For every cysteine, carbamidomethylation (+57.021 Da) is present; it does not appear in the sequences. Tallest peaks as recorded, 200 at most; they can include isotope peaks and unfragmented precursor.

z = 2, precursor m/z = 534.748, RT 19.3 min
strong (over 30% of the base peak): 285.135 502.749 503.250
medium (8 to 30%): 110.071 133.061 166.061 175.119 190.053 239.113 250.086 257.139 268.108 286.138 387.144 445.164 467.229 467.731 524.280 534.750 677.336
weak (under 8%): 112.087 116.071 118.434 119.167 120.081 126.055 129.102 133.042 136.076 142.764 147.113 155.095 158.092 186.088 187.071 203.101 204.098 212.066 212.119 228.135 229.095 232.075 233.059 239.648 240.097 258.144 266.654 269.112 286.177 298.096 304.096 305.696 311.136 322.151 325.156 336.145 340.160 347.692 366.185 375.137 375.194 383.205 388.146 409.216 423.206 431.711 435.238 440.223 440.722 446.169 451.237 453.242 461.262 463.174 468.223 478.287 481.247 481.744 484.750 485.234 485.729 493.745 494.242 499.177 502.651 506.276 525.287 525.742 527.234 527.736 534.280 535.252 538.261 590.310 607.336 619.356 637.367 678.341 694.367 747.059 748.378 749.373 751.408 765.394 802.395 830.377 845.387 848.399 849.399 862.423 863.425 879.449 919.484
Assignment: [+42.0106]-M[+15.9949]NASEFRR (secure)
Modifications: acetylation on the N-terminus and oxidation on M1 | Precursor neutral mass: 1067.481 Da
Interpreted peaks: [(112.087, "Imm-R-NH3"), (120.081, "Imm-F"), (158.092, "y1-NH3"), (175.119, "y1"), (190.053, "b1"), (240.097, "b2-CH4SO"), (304.096, "b2"), (311.136, "b3-CH4SO"), (347.692, "y5^2"), (375.137, "b3"), (383.205, "y6^2"), (431.711, "y7-NH3^2"), (440.223, "y7^2"), (440.722, "y7^2 iso1"), (461.262, "y3-NH3"), (478.287, "y3"), (502.749, "parent-CH4SO^2"), (503.250, "parent-CH4SO^2 iso1"), (525.742, "parent-H2O^2"), (534.750, "parent^2"), (535.252, "parent^2 iso1"), (590.310, "y4-NH3"), (607.336, "y4"), (677.336, "y5-NH3"), (678.341, "y5-NH3 iso1"), (694.367, "y5"), (748.378, "y6-NH3"), (765.394, "y6"), (830.377, "b7-CH4SO"), (862.423, "y7-NH3"), (863.425, "y7-NH3 iso1"), (879.449, "y7")]

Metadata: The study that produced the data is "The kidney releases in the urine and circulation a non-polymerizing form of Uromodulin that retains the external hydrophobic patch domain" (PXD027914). Origin (species): Homo sapiens. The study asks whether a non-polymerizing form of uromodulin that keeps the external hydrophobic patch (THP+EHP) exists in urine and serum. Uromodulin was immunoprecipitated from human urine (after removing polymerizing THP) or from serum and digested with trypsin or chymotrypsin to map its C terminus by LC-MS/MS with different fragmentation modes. Recorded for this sample: material: urine; method: Orbitrap Exploris 480, FAIMS 3 compensation voltages, 180 min gradient. Digestion protease: trypsin. Frag. method: HCD.